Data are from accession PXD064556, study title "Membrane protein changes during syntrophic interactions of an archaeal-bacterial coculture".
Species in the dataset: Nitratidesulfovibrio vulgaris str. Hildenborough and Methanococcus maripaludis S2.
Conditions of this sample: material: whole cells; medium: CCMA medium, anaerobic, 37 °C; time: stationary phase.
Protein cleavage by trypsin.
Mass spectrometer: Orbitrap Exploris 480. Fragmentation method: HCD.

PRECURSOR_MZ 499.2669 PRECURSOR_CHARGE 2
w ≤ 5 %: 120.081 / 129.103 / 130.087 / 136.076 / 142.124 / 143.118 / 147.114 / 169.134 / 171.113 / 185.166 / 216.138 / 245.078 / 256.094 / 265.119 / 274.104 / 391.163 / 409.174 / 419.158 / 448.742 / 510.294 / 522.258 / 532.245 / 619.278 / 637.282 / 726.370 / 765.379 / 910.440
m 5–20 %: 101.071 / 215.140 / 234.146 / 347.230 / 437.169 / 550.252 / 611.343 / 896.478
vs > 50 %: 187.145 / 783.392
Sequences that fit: {"TLGDTYLSK": "99%"}
Mods: none
Explained intensity: 88%
Backbone bonds with an ion: 8 of 8
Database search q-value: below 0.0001
Protein: Bacterioferritin (bfr, Q72C87)
Protein positions: 150-158
Taxon: Nitratidesulfovibrio vulgaris
Residues the ladder does not order: none
Fragment matches:
- y1, 147.114
- y2, 234.146
- y3, 347.230
- y4, 510.294
- y5, 611.343
- y6, 726.370
- y7, 783.392
- y8, 896.478
- y8²⁺, 448.742
- b2, 215.140
- y1-H2O, 129.103
- y1-NH3, 130.087
- y2-H2O, 216.138
- y7-H2O, 765.379
- a2, 187.145
- int. LG-CO, 143.118
- int. LG, 171.113
- int. GDT-H2O, 256.094
- int. TY, 265.119
- int. GDT, 274.104
- int. GDTY, 437.169
- Imm-Y, 136.076